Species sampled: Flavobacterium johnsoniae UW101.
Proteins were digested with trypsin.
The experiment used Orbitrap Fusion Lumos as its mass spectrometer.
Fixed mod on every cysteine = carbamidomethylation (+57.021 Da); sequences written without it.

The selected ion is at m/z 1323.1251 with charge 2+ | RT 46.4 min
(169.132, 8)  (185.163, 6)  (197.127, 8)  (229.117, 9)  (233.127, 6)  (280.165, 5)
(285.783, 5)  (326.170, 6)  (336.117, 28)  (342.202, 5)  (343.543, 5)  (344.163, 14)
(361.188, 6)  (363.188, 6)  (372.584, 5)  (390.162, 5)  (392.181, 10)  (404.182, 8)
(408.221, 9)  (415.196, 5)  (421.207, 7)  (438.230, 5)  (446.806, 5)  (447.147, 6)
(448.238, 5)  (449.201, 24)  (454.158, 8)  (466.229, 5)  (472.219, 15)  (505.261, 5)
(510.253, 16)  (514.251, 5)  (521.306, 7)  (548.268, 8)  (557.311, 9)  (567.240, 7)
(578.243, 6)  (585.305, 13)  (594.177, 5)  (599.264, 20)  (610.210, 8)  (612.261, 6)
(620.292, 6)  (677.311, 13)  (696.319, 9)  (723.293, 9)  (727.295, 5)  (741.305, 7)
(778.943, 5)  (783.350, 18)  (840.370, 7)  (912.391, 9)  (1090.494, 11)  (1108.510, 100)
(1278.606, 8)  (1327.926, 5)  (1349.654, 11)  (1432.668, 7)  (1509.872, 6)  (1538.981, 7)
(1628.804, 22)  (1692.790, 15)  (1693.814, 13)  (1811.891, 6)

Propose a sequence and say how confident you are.
GYDLVEYLPVM[+15.9949]AGIPVESADFSEK
Confidence: firm
Also possible: none

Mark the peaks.
363.188 → y3
510.253 → y4
696.319 → y6
783.350 → y7
912.391 → y8
1108.510 → y10
1278.606 → y12
1349.654 → y13
336.117 → b3
449.201 → b4
548.268 → b5
677.311 → b6
840.370 → b7
1090.494 → y10-H2O
1628.804 → y16-CH4SO
421.207 → a4
169.132 → int PV-CO
197.127 → int PV
229.117 → int DL
326.170 → int PVE
342.202 → int LVE
344.163 → int PVM[+15.9949]
392.181 → int YDL
415.196 → int PVM[+15.9949]A
472.219 → int PVM[+15.9949]AG
505.261 → int LVEY
585.305 → int PVM[+15.9949]AGI
599.264 → int PVESAD

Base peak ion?
The ion y10 accounts for m/z 1108.510: the last 10 residues (PVESADFSEK), charge 1+.